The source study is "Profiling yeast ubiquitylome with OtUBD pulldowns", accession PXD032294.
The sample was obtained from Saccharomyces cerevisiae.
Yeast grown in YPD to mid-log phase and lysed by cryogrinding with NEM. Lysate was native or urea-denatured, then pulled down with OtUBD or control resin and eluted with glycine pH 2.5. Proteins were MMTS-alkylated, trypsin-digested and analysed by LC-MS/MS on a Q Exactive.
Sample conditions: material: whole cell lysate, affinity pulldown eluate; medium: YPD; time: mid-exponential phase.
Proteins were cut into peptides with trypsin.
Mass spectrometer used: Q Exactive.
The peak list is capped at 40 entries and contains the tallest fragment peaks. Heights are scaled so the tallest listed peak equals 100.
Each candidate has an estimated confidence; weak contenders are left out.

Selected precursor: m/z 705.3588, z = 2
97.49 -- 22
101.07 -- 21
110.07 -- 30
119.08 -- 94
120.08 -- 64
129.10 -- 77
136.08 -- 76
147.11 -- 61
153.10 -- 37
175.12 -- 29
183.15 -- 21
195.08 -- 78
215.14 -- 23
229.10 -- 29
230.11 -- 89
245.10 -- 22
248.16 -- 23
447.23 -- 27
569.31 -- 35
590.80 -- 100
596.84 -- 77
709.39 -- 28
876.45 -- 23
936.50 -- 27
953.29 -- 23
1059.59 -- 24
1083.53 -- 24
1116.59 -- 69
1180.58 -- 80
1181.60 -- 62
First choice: TQPM[Oxidation]NLTNFVTK [firm, 99%]
Elemental formula: C61H100N16O20S
Calculated monoisotopic mass: 1408.7021 Da
Matched intensity: 48%
Cleavages seen: 6 of 11
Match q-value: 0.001
Source protein: F-box protein DAS1 (DAS1, P47005)
Residues: 476-487
Precursor neutral mass: 1408.703 Da
Order taken from the database: T1-Q2, N5-L6, T7-V10
Peak assignments: {"147.11": "y1", "248.16": "y2", "709.39": "y6", "936.50": "y8", "1083.53": "y9", "1180.58": "y10", "590.80": "y10^2+", "230.11": "b2", "129.10": "y1-H2O", "1116.59": "y10-CH4SO", "101.07": "Imm-Q", "120.08": "Imm-F"}